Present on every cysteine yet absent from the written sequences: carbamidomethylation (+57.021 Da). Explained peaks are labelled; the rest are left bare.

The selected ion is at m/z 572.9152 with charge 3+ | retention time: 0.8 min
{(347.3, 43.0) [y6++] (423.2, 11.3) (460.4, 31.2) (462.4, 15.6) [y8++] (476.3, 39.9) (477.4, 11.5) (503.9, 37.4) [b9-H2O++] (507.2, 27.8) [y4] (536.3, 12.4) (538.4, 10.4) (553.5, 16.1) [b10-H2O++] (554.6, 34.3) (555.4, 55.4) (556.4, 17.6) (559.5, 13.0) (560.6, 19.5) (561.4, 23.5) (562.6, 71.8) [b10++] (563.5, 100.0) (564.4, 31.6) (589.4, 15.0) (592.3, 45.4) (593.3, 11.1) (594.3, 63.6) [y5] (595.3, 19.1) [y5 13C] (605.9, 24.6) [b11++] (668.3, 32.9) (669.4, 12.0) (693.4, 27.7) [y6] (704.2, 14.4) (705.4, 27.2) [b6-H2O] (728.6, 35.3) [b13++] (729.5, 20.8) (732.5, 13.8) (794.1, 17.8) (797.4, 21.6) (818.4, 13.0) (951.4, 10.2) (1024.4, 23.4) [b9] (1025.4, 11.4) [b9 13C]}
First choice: IEDSDYATEVSNMSR (90%)
Chemical formula: C69H109N19O30S
Theoretical neutral mass: 1715.7308 Da
Precursor mass error: -4.1 ppm
Share of listed intensity explained: 41%
Bonds covered: 5 of 14
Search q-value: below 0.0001
Residues the ladder does not order: I1-A7, T8-E9, N12-M13, S14-R15

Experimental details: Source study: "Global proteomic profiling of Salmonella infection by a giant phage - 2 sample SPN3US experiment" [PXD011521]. Protein cleavage by trypsin. Spectrometer: LTQ Orbitrap Velos. The fragment scans are low resolution (about ±0.5 m/z).